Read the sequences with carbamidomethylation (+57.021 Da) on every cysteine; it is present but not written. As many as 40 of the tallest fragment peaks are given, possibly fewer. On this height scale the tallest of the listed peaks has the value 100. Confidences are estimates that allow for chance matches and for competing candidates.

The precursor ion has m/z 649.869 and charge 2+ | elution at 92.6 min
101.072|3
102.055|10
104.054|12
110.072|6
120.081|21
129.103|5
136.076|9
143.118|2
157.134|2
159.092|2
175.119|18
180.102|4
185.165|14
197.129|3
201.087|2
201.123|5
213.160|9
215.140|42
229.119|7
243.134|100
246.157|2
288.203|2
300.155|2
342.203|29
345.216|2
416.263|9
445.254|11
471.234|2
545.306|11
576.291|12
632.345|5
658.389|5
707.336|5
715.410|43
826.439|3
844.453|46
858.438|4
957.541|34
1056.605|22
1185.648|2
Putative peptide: LEVLEGLEQLR
Probability correct: 0.99
Competing matches: none
Elemental formula: C57H99N15O19
Cleavages seen: 10 of 10
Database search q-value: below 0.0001
Organism: Paracoccus denitrificans
Measured neutral mass: 1297.723 Da
Residues the ladder does not order: none
Peak annotations: 101.072 = imm Q, 102.055 = imm E, 175.119 = y1, 185.165 = internal-VL-CO, 201.123 = internal-EV-CO, 213.160 = internal-VL, 215.140 = a2, 229.119 = internal-EV, 243.134 = b2, 288.203 = y2, 300.155 = internal-LEG, 342.203 = b3, 416.263 = y3, 545.306 = y4, 658.389 = y5, 715.410 = y6, 826.439 = y7-H2O, 844.453 = y7, 957.541 = y8, 1056.605 = y9, 1185.648 = y10

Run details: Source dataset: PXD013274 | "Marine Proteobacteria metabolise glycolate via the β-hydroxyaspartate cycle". Species of origin: Paracoccus denitrificans PD1222. The sample: strain: PD1222; material: cells; time: mid-exponential phase; extract: SDS lysate, tryptic peptides (SP3). Cleavage enzyme: trypsin. Tandem mass spectra were obtained on Q Exactive.